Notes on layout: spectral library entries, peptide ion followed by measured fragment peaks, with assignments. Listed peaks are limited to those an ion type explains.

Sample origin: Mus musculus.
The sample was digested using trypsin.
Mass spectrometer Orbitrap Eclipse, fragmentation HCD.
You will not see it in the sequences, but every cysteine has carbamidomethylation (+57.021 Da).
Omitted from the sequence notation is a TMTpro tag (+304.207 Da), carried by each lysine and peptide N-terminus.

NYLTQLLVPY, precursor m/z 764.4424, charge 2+
[197.128,9] int(VP), [230.114,14] int(TQ), [279.134,67] y2, [419.258,28] b1, [554.328,6] a2, [582.321,93] b2,
[695.406,71] b3, [778.443,27] b4-H2O, [796.452,40] b4, [896.516,17] a5, [906.503,22] b5-H2O, [924.512,100] b5,
[1009.598,10] a6, [1037.596,47] b6, [1150.685,11] b7
Conf.: 99%